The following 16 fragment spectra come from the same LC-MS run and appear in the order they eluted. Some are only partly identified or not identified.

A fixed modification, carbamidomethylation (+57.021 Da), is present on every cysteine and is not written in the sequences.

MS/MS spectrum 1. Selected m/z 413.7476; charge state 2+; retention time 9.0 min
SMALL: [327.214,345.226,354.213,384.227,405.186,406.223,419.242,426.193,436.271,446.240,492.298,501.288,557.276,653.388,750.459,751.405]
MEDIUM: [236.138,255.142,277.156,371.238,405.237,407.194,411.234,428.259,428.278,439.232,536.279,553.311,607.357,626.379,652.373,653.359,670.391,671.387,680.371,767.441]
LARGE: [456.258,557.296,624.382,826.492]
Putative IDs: {"RIGEPVR": "confident"}
Explained peaks:
- 371.238: y3
- 557.296: y5
- 670.391: y6
- 327.214: b3
- 456.258: b4
- 553.311: b5
- 277.156: b5²⁺
- 652.373: b6
- 354.213: y3-NH3
- 653.359: y6-NH3
- 439.232: b4-NH3
- 536.279: b5-NH3
- 428.259: a4
- 624.382: a6
- 405.237: prec-NH3²⁺
- 826.492: prec

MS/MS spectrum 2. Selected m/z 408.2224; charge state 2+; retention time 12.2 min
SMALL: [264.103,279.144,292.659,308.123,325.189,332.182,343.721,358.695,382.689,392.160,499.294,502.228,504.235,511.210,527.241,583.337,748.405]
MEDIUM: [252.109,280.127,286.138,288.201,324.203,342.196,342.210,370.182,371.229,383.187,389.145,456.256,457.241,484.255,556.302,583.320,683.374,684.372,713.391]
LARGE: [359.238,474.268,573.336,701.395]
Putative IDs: {"NQVDAIR": "confident"}
Explained peaks:
- 288.201: y2
- 359.238: y3
- 474.268: y4
- 573.336: y5
- 701.395: y6
- 342.210: y3-NH3
- 456.256: y4-H2O
- 457.241: y4-NH3
- 556.302: y5-NH3
- 683.374: y6-H2O
- 684.372: y6-NH3
- 342.196: y6-H2O²⁺
- 511.210: b5-NH3
- 286.138: internal VDA

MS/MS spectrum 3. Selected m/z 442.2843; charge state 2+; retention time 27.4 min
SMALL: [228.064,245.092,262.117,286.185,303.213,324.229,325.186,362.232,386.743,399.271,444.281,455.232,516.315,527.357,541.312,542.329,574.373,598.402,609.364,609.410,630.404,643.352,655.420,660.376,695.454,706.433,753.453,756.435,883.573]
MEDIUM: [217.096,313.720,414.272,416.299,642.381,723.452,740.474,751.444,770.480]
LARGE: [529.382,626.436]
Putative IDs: {"IKDIPGIK": "fairly confident"}
Explained peaks:
- 414.272: y4
- 527.357: y5
- 642.381: y6
- 770.480: y7
- 753.453: y7-NH3

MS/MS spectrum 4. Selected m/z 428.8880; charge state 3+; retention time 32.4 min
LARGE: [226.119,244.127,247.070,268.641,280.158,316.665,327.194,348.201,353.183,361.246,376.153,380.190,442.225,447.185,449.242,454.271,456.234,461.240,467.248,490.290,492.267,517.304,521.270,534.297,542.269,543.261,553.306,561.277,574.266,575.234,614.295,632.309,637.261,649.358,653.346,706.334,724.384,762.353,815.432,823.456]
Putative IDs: {"SMDKVAYETLK": "confident"}
Explained peaks:
- 361.246: y3
- 490.290: y4
- 653.346: y5
- 724.384: y6
- 823.456: y7
- 561.277: b5
- 632.309: b6
- 543.261: b5-H2O
- 614.295: b6-H2O

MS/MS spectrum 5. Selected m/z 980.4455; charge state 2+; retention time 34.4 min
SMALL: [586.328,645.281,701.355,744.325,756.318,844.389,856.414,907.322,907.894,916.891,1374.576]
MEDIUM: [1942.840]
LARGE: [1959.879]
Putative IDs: {"KNCLAQDEANDDLYYK": "tentative"}
Explained peaks:
- 586.328: y4
- 701.355: y5
- 1374.576: b12
- 744.325: b13²⁺
- 907.894: y15-NH3²⁺
- 1959.879: prec

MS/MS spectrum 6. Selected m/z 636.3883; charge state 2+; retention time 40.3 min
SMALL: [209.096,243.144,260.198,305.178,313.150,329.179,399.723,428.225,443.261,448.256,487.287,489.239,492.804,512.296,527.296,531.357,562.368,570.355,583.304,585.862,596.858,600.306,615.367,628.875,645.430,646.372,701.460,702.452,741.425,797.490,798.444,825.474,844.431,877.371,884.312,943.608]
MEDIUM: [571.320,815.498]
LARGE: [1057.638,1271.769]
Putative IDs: {"TINKNGITAVLK": "confident"}
Explained peaks:
- 260.198: y2
- 531.357: y5
- 701.460: y7
- 815.498: y8
- 943.608: y9
- 1057.638: y10
- 585.862: y11²⁺
- 329.179: b3
- 571.320: b5
- 741.425: b7
- 797.490: y8-H2O
- 448.256: b9-H2O²⁺
- 1271.769: prec

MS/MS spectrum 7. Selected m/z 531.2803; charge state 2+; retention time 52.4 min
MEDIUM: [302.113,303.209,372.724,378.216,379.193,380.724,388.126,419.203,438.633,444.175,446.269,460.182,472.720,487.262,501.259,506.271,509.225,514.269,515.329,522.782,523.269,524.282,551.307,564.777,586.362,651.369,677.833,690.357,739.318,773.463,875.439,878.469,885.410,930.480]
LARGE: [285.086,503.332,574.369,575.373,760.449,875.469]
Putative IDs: {"WDWASLRK": "confident"}
Explained peaks:
- 303.209: y2
- 503.332: y4
- 574.369: y5
- 760.449: y6
- 380.724: y6²⁺
- 875.469: y7
- 302.113: b2
- 460.182: internal DWAS

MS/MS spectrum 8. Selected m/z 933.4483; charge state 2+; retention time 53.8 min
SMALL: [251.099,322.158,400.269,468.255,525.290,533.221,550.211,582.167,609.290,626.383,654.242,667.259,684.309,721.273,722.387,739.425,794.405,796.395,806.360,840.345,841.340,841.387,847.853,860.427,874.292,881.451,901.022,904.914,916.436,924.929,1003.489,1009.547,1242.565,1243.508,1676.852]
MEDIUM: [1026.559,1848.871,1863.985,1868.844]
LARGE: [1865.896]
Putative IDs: {"DYFNGGWSTVNPQKPR": "fairly confident"}
Explained peaks:
- 400.269: y3
- 739.425: y6
- 1026.559: y9
- 794.405: y14²⁺
- 654.242: b6
- 840.345: b7
- 722.387: y6-NH3
- 1009.547: y9-NH3
- 251.099: a2
- 924.929: prec-NH3²⁺
- 1865.896: prec

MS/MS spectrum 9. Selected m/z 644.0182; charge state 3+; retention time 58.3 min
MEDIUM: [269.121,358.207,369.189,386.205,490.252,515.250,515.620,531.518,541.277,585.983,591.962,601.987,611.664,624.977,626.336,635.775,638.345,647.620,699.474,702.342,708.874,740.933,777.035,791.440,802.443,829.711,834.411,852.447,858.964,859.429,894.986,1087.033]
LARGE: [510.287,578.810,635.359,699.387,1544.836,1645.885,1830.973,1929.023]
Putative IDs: {"VGGATFQIPM[Oxidation]QIRPDRK": "fairly confident"}
Explained peaks:
- 578.810: y9²⁺
- 635.359: y10²⁺
- 699.387: y11²⁺
- 1544.836: y12
- 1645.885: y13
- 858.964: y14²⁺
- 1830.973: y16
- 386.205: b5
- 358.207: a5
- 638.345: prec-NH3³⁺
- 369.189: internal RPD

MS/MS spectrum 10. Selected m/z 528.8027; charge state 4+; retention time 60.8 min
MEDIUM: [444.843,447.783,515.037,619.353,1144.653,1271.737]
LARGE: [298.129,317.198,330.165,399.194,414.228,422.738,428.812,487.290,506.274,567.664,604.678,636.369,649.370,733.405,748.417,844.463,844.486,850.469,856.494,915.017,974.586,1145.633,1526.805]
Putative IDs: {"GIIESVELKGNKPQIIMSR": "fairly confident"}
Explained peaks:
- 506.274: y4
- 619.353: y5
- 844.463: y7
- 422.738: y7²⁺
- 1271.737: y11
- 636.369: y11²⁺
- 850.469: y15²⁺
- 915.017: y16²⁺
- 414.228: y7-NH3²⁺
- 748.417: y13-H2O²⁺
- 330.165: internal IES

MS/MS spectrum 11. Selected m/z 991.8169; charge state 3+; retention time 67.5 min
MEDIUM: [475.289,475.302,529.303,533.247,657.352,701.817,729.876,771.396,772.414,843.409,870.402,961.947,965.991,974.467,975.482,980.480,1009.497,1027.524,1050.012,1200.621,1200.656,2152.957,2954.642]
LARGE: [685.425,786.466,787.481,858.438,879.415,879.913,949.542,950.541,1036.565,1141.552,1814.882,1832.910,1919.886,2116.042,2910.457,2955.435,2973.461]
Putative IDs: {"LSTQVQNSPADPNYGTTYSYTPLSQIK": "fairly confident"}
Explained peaks:
- 475.289: y4
- 685.425: y6
- 786.466: y7
- 949.542: y8
- 1036.565: y9
- 729.876: y13²⁺
- 1832.910: y16
- 974.467: y17²⁺
- 2116.042: y19
- 529.303: b5
- 657.352: b6
- 771.396: b7
- 858.438: b8
- 1141.552: b11
- 1814.882: y16-H2O
- 1050.012: y19-NH3²⁺
- 1009.497: b10-NH3
- 1919.886: b18-H2O
- 2973.461: prec
- 950.541: y8 isotope

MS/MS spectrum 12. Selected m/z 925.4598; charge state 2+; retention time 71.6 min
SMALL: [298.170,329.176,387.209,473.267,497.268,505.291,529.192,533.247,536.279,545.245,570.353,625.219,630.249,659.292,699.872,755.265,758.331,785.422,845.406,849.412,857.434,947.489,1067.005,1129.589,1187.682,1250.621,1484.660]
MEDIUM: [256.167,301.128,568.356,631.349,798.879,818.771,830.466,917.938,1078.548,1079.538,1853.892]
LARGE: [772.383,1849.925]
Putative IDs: {"HYLMNIPTNDIDLYK": "fairly confident"}
Explained peaks:
- 1078.548: y9
- 301.128: b2
- 545.245: b4
- 659.292: b5
- 772.383: b6

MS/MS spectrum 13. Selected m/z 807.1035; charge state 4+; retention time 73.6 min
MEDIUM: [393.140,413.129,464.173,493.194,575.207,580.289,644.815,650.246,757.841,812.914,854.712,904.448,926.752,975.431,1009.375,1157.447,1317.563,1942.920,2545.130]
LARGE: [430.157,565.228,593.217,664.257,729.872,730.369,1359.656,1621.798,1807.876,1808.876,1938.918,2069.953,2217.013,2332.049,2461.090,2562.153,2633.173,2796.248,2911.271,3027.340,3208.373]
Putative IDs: {"AENDYATEDFMMWYVAEQREEEKNAR": "confident"}
Explained peaks:
- 580.289: y9²⁺
- 644.815: y10²⁺
- 1359.656: y11
- 729.872: y12²⁺
- 1621.798: y13
- 1807.876: y14
- 904.448: y14²⁺
- 1938.918: y15
- 2069.953: y16
- 2217.013: y17
- 2332.049: y18
- 2461.090: y19
- 2562.153: y20
- 854.712: y20³⁺
- 2633.173: y21
- 2796.248: y22
- 2911.271: y23
- 430.157: b4
- 593.217: b5
- 664.257: b6
- 1009.375: b9
- 2545.130: y20-NH3
- 413.129: b4-NH3
- 575.207: b5-H2O
- 565.228: a5
- 393.140: internal NDY
- 493.194: internal TEDF
- 730.369: y12²⁺ isotope

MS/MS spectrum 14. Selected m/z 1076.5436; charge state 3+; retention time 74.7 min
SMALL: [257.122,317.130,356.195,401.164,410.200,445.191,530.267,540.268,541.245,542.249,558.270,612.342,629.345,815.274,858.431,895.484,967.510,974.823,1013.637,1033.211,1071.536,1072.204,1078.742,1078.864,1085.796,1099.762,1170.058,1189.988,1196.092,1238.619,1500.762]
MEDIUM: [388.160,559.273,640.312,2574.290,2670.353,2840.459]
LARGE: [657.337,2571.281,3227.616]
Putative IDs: {"MANAGLVPSDVTQAIAEQSLESAPGKLGEESK": "tentative"}
Explained peaks:
- 2571.281: y25
- 2670.353: y26
- 2840.459: y28
- 317.130: b3
- 388.160: b4
- 445.191: b5
- 558.270: b6
- 657.337: b7
- 540.268: b6-H2O
- 541.245: b6-NH3
- 640.312: b7-NH3
- 629.345: a7
- 3227.616: prec
- 356.195: internal NAGL

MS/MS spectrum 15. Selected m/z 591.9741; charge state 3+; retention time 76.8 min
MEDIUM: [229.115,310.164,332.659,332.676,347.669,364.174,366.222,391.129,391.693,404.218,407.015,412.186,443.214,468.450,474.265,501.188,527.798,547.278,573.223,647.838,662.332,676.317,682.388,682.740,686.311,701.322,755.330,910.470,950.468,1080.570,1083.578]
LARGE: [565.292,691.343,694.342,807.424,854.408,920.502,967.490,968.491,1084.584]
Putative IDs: {"GKQDYVYLLEEAFAK": "fairly confident"}
Explained peaks:
- 565.292: y5
- 694.342: y6
- 347.669: y6²⁺
- 807.424: y7
- 404.218: y7²⁺
- 920.502: y8
- 1083.578: y9
- 691.343: b6
- 854.408: b7
- 967.490: b8
- 1080.570: b9
- 547.278: y5-H2O
- 412.186: b4-NH3
- 950.468: b8-NH3
- 443.214: internal LEEA

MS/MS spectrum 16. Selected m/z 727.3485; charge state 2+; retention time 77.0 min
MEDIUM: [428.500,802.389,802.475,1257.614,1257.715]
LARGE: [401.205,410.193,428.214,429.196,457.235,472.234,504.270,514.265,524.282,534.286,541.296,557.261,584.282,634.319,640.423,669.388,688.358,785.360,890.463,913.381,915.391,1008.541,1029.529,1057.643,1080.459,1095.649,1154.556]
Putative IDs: {"DALGALEMEFETK": "fairly confident"}
Explained peaks:
- 524.282: y4
- 913.381: y7
- 1154.556: y10
- 634.319: y11²⁺
- 428.214: b5
- 541.296: b6

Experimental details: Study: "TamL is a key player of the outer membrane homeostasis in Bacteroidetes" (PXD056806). The origin of the sample is Flavobacterium johnsoniae. The sample: medium: CYE medium. Proteins were proteolysed with trypsin. MS/MS acquired on timsTOF Pro.